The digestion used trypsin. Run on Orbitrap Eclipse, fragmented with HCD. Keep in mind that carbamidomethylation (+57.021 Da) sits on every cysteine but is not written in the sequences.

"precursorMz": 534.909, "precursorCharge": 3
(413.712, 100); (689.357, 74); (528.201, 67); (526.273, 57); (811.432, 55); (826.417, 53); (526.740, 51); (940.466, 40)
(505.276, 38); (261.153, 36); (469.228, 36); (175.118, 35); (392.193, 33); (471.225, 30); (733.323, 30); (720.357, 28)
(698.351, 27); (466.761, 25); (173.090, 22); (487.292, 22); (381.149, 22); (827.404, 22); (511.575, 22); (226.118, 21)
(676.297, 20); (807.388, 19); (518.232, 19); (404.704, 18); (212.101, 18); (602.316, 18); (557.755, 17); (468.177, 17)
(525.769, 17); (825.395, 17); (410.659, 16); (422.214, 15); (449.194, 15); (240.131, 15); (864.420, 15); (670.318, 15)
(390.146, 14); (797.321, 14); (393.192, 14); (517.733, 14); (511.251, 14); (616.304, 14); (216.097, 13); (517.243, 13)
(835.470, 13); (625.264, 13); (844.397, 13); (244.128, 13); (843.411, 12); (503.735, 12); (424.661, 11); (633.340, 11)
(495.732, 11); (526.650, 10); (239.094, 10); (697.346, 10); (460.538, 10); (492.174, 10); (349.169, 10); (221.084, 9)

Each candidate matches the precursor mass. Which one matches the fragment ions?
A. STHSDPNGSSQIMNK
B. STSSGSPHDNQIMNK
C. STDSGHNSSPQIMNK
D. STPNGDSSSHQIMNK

Answer A: STHSDPNGSSQIMNK. Matched b and y ions: 9 for A, 4 for B, 4 for C and 4 for D.

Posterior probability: 99%
Peak identities: 244.128 [y2-NH3+], 261.153 [y2+], 390.146 [b8-NH3++], 392.193 [y3+], 505.276 [y4+], 528.201 [b5+], 616.304 [y5-NH3+], 625.264 [b6+], 633.340 [y5+], 720.357 [y6+], 807.388 [y7+], 864.420 [y8+]